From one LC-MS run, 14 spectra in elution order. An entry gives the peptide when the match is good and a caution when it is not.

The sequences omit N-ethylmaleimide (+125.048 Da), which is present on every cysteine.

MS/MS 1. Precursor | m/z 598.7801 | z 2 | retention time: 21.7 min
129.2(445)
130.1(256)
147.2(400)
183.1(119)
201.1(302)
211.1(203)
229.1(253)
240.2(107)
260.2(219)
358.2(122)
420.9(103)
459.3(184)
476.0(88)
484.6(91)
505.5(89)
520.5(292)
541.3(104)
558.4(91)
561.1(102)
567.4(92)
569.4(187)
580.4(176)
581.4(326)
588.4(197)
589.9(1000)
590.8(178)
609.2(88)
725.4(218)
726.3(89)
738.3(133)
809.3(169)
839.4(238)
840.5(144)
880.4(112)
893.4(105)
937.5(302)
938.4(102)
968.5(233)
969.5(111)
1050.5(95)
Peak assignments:
y1 147.2
y2 260.2
y4 459.3
y5 588.4
y6 725.4
y7 839.4
y8 968.5
y9++ 520.5
b2 229.1
b3 358.2
b5 609.2
b6 738.3
b7 809.3
b8 937.5
b9 1050.5
y1-H2O 129.2
y8-H2O++ 476.0
b2-H2O 211.1
a2 201.1
prec-H2O++ 589.9
y6 M+1 726.3
y7 M+1 840.5
b8 M+1 938.4
y8 M+1 969.5
Match: [Acetyl]-DAENHEAQLK (confidence 75%)

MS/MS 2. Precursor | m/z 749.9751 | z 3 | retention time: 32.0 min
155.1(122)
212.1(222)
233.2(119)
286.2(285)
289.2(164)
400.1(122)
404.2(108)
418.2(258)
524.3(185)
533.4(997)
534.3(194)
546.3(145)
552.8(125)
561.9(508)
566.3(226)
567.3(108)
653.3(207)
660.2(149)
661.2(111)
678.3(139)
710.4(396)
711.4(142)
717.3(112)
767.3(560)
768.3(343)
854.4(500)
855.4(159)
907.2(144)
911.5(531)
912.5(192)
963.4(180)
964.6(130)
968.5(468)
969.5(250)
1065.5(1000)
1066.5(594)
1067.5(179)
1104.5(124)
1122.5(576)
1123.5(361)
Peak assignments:
y3 289.2
y6 566.3
y7 653.3
y8 710.4
y9 767.3
y10 854.4
y11 911.5
y12 968.5
y13 1065.5
y13++ 533.4
y14 1122.5
y14++ 561.9
b4 418.2
b6 678.3
b10 963.4
y13-H2O++ 524.3
y14-H2O 1104.5
y14-H2O++ 552.8
b2-H2O 286.2
b4-H2O 400.1
b7-H2O 717.3
b6-H2O or b14-H2O++ 660.2
y6 M+1 567.3
y8 M+1 711.4
y9 M+1 768.3
y10 M+1 855.4
y11 M+1 912.5
y12 M+1 969.5
y13 M+1 1066.5
y14 M+1 1123.5
Match: [Acetyl]-NM[Oxidation]GGPYGGGNYGPGGSGGSGGYGGR (confidence 55%)

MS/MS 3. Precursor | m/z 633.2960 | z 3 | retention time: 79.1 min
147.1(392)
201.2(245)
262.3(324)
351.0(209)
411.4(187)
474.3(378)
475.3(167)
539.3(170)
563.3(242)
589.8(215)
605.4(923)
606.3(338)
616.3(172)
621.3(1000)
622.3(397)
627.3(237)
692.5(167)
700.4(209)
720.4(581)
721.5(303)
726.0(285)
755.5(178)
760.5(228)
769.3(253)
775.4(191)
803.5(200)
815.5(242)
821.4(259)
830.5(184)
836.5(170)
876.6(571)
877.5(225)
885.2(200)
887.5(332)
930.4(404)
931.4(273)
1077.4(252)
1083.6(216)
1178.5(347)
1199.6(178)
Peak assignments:
y1 147.1
y2 262.3
y5 563.3
y6 700.4
y7 815.5
y8 930.4
y9 1077.4
y9++ 539.3
y10 1178.5
y10++ 589.8
b4 474.3
b5 621.3
b6 720.4
b7 821.4
b7++ 411.4
b9 1083.6
b12++ 726.0
b13++ 769.3
b15++ 876.6
b7-H2O 803.5
b13-H2O++ 760.5
b5 M+1 622.3
b6 M+1 721.5
y8 M+1 931.4
Match: [Acetyl]-RGFAFVTFDDHDSVDK (confidence 60%)

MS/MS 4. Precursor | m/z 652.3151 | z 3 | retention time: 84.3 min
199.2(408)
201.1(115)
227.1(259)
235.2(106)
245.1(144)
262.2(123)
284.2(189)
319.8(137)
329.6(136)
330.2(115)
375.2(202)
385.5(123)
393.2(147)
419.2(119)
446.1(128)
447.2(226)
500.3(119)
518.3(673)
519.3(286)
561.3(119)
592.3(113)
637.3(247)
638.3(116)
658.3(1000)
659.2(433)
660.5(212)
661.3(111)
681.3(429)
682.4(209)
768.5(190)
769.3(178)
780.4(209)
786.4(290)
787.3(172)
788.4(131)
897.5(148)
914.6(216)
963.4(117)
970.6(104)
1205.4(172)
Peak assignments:
y3 375.2
y5 561.3
y6 658.3
y6++ 329.6
y7 786.4
b2 227.1
b3 284.2
b4 447.2
b5 518.3
b6 681.3
b7 780.4
y8-NH3 897.5
b5-H2O 500.3
a2 199.2
a4 419.2
b5 M+1 519.3
y6 M+1 659.2
b6 M+1 682.4
y7 M+1 787.3
Match: [Delta:H(2)C(2)]-SLGYAYVNFQQPADAER (confidence 90%)
Monoisotopic mass: 1953.9221 Da | Precursor mass error: +0.7 ppm | Matched intensity: 65%

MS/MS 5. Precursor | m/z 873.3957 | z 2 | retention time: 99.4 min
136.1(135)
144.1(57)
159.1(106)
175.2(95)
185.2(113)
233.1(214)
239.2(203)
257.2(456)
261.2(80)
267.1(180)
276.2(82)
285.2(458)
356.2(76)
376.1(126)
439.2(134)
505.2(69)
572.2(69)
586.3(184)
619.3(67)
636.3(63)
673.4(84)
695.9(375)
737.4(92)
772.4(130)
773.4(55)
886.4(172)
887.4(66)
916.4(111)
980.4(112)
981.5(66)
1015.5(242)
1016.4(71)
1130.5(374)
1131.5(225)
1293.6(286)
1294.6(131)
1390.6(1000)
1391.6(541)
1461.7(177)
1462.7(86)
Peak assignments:
y1 175.2
y2 276.2
y3 439.2
y4 586.3
y5 772.4
y6 886.4
y7 1015.5
y8 1130.5
y9 1293.6
y10 1390.6
y10++ 695.9
y11 1461.7
b2 285.2
b3 356.2
b2-H2O 267.1
a1 144.1
a2 257.2
Imm-Y 136.1
Imm-W 159.1
y5 M+1 773.4
y6 M+1 887.4
y7 M+1 1016.4
y8 M+1 1131.5
y9 M+1 1294.6
y10 M+1 1391.6
y11 M+1 1462.7
Match: [Acetyl]-ELAPYDENWFYTR (confidence 70%)

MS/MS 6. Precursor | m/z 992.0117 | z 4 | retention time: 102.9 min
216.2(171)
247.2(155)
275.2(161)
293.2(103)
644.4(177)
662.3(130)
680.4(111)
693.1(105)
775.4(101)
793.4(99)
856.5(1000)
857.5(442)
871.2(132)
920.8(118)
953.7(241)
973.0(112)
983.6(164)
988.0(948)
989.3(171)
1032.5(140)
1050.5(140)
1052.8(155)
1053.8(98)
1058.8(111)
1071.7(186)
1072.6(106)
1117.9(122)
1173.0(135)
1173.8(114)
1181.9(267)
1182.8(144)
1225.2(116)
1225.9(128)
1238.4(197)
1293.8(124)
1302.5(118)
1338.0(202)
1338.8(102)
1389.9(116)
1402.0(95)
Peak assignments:
y6 644.4
y8 856.5
y10 1071.7
y13++ 693.1
y16++ 871.2
y17++ 920.8
y18++ 989.3
y20++ 1117.9
y21++ 1181.9
y22++ 1238.4
y23++ 1302.5
y24++ 1338.0
y25++ 1402.0
b2 293.2
b5 680.4
b6 793.4
b8 1050.5
b2-H2O 275.2
b5-H2O 662.3
b6-H2O 775.4
b8-H2O 1032.5
y8 M+1 857.5
y10 M+1 1072.6
Match: [Acetyl]-LHEEEIQELQAQIQEQHVQIDVDVSKPDLTAALR (confidence 80%)

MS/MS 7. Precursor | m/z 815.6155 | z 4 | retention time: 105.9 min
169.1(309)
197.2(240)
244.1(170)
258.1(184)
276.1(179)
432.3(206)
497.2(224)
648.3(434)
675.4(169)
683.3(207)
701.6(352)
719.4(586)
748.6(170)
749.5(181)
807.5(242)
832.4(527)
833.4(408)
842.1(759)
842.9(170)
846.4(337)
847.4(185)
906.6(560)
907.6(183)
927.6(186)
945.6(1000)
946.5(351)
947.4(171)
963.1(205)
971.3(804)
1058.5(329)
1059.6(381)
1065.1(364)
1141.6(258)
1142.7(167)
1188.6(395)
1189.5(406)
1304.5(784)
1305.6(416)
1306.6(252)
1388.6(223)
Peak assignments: none
Match: no confident match

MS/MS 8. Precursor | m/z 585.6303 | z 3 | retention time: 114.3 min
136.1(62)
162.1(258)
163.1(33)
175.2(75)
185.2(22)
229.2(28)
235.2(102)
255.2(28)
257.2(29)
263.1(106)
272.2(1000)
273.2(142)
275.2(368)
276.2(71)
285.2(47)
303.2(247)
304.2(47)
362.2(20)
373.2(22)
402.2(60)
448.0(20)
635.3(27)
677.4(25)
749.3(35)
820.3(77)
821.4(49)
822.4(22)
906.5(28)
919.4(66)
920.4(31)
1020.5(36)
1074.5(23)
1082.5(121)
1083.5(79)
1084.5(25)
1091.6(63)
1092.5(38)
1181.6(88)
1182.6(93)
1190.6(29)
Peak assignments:
y1 175.2
y2 272.2
y7 906.5
y8 1020.5
y9 1091.6
y10 1190.6
y11++ 677.4
b2 303.2
b3 402.2
y2-NH3 255.2
y9-NH3 1074.5
b2-H2O 285.2
a1 162.1
a2 275.2
Imm-Y 136.1
y9 M+1 1092.5
Match: [Acetyl]-FLVYVANFDEKDPR (confidence 85%)
Monoisotopic mass: 1753.8675 Da | Precursor mass error: +0.9 ppm | Matched intensity: 64%

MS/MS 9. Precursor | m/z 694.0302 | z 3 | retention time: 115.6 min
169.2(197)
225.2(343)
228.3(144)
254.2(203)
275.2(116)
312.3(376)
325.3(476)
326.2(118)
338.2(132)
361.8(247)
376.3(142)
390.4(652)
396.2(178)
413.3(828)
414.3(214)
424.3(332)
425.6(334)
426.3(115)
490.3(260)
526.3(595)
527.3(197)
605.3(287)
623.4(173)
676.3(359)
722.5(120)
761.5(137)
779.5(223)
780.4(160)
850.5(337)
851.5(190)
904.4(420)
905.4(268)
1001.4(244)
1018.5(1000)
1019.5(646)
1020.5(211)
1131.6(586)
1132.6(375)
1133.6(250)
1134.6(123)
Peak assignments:
y3 275.2
y4 376.3
y5 490.3
y6 605.3
y7 676.3
y8 904.4
y9 1018.5
y10 1131.6
b4 413.3
b5 526.3
b6 623.4
b6++ 312.3
b7 722.5
b7++ 361.8
b8 779.5
b8++ 390.4
b9 850.5
y9-NH3 1001.4
b2-H2O 225.2
b3-H2O 338.2
b4-NH3 396.2
b8-H2O 761.5
b4 M+1 414.3
b5 M+1 527.3
b9 M+1 851.5
y8 M+1 905.4
y9 M+1 1019.5
y10 M+1 1132.6
Match: [Acetyl]-ISLGLPVGAVINCADNTGAK (confidence 85%)
Monoisotopic mass: 2079.0670 Da | Precursor mass error: +0.8 ppm | Matched intensity: 78% | Species: Homo sapiens

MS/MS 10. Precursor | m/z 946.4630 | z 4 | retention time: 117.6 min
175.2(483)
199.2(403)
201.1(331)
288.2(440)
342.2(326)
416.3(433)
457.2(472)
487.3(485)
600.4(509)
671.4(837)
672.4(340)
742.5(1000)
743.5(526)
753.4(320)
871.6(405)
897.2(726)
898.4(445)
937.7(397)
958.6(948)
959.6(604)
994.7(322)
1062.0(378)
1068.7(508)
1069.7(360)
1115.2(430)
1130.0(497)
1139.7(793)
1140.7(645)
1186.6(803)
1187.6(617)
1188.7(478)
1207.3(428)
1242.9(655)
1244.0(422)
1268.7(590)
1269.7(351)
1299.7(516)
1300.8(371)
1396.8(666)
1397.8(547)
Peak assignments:
y1 175.2
y2 288.2
y4 487.3
y5 600.4
y7 742.5
y8 871.6
y9 958.6
y10 1186.6
y11 1299.7
b3 342.2
b4 457.2
b23++ 1207.3
b24++ 1242.9
b30+++ 1062.0
a2 199.2
y6 or b6 671.4
y7 M+1 743.5
y9 M+1 959.6
y10 M+1 1187.6
y11 M+1 1300.8
Match: [Acetyl]-LADDVDLEQVANETHGHVGADLAALCSEAALQAIR (confidence 35%)

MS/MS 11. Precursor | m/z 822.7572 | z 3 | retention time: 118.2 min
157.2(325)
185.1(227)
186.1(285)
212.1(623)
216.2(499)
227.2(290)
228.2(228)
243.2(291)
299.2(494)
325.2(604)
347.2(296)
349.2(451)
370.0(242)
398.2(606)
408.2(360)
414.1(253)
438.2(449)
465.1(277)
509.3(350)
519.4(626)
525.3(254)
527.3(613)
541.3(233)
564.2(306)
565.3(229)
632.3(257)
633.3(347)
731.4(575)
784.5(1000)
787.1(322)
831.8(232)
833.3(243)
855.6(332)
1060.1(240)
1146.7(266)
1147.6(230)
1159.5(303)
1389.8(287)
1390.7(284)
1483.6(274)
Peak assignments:
y3 349.2
y5 519.4
y6 632.3
y7 731.4
y13 1389.8
b3 408.2
b4 465.1
b5 564.2
y1-H2O 157.2
b6-H2O 633.3
b8-H2O 833.3
y11 or b22++ 1146.7
y13 M+1 1390.7
Match: [Acetyl]-M[Oxidation]FAGVSSIILNEDNSVVLGISSR (confidence 40%)

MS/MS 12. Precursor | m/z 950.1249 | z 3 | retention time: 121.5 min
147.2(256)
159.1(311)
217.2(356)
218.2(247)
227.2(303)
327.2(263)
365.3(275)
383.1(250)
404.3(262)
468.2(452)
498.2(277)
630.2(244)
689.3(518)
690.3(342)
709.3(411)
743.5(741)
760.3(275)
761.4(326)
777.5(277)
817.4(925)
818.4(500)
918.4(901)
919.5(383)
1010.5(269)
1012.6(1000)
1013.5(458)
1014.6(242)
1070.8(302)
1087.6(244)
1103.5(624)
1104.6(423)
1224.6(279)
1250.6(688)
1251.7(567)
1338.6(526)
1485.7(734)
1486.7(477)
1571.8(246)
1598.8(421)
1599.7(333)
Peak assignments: none
Match: unidentified

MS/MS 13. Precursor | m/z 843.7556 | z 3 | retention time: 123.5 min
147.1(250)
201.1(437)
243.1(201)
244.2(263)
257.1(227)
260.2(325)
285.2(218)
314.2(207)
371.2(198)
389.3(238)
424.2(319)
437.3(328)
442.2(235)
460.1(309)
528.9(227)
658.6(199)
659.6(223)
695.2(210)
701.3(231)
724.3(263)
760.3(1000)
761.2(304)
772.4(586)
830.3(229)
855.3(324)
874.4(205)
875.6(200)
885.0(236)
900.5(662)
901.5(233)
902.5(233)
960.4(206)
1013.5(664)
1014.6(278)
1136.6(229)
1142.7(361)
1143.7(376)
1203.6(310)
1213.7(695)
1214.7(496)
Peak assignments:
y1 147.1
y2 260.2
y3 389.3
y4 460.1
y6 701.3
y7 772.4
y8 900.5
y9 1013.5
y10 1142.7
y11 1213.7
b2 285.2
b7 760.3
b8++ 437.3
b9 960.4
b11 1203.6
y2-NH3 243.1
y3-H2O 371.2
y4-H2O 442.2
b8-H2O 855.3
a2 257.1
a3 314.2
b7 M+1 761.2
y8 M+1 901.5
y9 M+1 1014.6
y11 M+1 1214.7
Match: [Acetyl]-LEGDSTDLSDQIAELQAQIAELK (confidence 45%)

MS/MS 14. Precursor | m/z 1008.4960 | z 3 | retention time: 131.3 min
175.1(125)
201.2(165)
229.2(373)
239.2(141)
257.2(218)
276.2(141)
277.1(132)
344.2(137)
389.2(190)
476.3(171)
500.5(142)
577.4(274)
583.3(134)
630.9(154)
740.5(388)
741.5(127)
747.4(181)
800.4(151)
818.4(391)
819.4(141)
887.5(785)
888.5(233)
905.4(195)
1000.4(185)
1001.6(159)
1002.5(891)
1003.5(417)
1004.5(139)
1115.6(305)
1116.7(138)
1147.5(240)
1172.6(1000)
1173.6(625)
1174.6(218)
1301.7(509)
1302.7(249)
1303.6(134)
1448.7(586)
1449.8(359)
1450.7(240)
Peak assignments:
y1 175.1
y2 276.2
y3 389.2
y4 476.3
y5 577.4
y6 740.5
y7 887.5
y8 1002.5
y9 1115.6
y10 1172.6
y11 1301.7
y12 1448.7
b2 257.2
b3 344.2
b7 747.4
b8 818.4
b9 905.4
b11 1147.5
b12++ 630.9
b2-H2O 239.2
b8-H2O 800.4
a2 229.2
y6 M+1 741.5
b8 M+1 819.4
y9 M+1 1116.7
y10 M+1 1173.6
y11 M+1 1302.7
y12 M+1 1449.8
Match: [Acetyl]-TLSSSTQASLEIDSLFEGIDFYTSITR (confidence 70%)

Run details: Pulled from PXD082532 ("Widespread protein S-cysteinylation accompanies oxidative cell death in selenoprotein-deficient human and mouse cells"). Species listed for the study: Homo sapiens and Mus musculus. The study asks whether disrupting selenocysteine metabolism upstream of GPX4 drives oxidative cell death, measuring protein S-cysteinylation. PSTK-knockout human HT-1080 cells and Txnrd1-knockout mouse Pfa1 cells were treated with or without buthionine sulfoximine to deplete glutathione, in the presence of liproxstatin-1, and cysteinylated, NEM-capped and unmodified cysteines were quantified in the same run. In situ TCA precipitation, lysis with NEM thiol blocking, acetone re-precipitation, in-gel trypsin digestion; C18 nanoLC 130-min gradient, Orbitrap Fusion Lumos with FAIMS (-40/-55/-70 V), DDA with HCD and ion-trap MS2. Sample details: extract: in-gel tryptic digest. The protease here was trypsin. Instrument used: Orbitrap Fusion Lumos. Fragmentation used: HCD. Fragment m/z values are accurate only to about 0.5.